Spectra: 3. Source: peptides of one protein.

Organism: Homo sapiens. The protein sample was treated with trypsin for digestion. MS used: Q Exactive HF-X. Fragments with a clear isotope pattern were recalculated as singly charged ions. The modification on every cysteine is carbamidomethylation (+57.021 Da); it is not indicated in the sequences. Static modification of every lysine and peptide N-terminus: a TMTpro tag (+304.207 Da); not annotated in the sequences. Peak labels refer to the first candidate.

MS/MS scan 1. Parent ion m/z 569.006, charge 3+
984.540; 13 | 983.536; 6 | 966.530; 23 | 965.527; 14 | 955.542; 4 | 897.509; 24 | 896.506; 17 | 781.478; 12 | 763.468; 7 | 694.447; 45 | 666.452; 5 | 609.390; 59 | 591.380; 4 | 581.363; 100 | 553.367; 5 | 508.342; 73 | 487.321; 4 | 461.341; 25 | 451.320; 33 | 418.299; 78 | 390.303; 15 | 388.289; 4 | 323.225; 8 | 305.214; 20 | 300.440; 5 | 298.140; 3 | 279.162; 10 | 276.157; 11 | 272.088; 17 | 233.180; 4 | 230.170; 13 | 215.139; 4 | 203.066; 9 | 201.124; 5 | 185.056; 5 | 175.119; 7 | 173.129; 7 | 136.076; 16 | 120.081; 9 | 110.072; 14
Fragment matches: 136.076 is immonium Y, 173.129 is int. LS-28, 185.056 is int. SD-18, 201.124 is int. LS, 203.066 is int. SD, 215.139 is int. LT, 305.214 is whole tag, 390.303 is a(1), 418.299 is b(1), 451.320 is y(1), 508.342 is y(2), 553.367 is a(2), 581.363 is b(2), 591.380 is y(3)-18, 609.390 is y(3), 666.452 is a(3), 694.447 is b(3), 763.468 is b(4)-18, 781.478 is b(4), 896.506 is b(5), 955.542 is a(6), 965.527 is b(6)-18, 983.536 is b(6)
Top candidate: IYLSDSLTGK
Match confidence: confident

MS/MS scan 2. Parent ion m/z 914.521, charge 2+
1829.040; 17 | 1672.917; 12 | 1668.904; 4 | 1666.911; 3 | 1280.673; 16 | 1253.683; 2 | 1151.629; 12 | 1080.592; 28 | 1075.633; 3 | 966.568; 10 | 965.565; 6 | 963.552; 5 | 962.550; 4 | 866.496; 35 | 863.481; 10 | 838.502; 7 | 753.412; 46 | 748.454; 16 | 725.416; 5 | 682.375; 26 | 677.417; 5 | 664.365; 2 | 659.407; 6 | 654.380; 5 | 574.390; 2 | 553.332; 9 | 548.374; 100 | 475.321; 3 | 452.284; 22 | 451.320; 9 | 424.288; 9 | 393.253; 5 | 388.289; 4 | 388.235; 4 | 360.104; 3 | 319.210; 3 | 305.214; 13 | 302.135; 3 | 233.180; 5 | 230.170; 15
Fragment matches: 302.135 is int. TEA, 305.214 is whole tag, 424.288 is a(1), 451.320 is y(1), 452.284 is b(1), 548.374 is y(2), 553.332 is b(2), 654.380 is a(3), 659.407 is y(3)-18, 664.365 is b(3)-18, 677.417 is y(3), 682.375 is b(3), 725.416 is a(4), 748.454 is y(4), 753.412 is b(4), 838.502 is a(5), 863.481 is y(5), 866.496 is b(5), 962.550 is y(6), 965.565 is b(6), 1075.633 is y(7), 1080.592 is b(7), 1151.629 is b(8), 1280.673 is b(9)
Top candidate: FTEAIVDAEPK
Match confidence: confident

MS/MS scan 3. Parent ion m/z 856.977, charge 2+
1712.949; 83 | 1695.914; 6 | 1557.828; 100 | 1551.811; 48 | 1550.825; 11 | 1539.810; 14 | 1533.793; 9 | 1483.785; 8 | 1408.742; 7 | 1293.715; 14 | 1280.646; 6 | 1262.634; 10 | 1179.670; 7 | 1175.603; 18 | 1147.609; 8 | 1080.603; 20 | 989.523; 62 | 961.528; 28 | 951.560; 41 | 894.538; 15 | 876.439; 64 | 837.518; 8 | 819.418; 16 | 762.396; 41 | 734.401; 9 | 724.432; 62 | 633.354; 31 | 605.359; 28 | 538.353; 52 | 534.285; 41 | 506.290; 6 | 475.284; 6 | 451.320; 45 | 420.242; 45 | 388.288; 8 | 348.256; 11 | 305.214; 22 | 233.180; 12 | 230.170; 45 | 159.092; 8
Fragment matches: 159.092 is immonium W, 305.214 is whole tag, 420.242 is b(1), 451.320 is y(1), 506.290 is a(2), 534.285 is b(2), 538.353 is y(2), 605.359 is a(3), 633.354 is b(3), 724.432 is y(3), 734.401 is a(4), 762.396 is b(4), 819.418 is b(5), 837.518 is y(4), 876.439 is b(6), 894.538 is y(5), 951.560 is y(6), 961.528 is a(7), 989.523 is b(7), 1080.603 is y(7), 1147.609 is a(8), 1175.603 is b(8), 1179.670 is y(8), 1262.634 is b(9), 1293.715 is y(9), 1712.949 is precursor
Top candidate: DNVEGGIWSK
Match confidence: confident

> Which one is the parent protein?
Target of Nesh-SH3 (ABI3BP, Q7Z7G0).

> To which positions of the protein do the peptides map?
FTEAIVDAEPK (81-91), DNVEGGIWSK (196-205), IYLSDSLTGK (982-991).

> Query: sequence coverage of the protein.
The covered part amounts to 31 of 1068 residues (3%).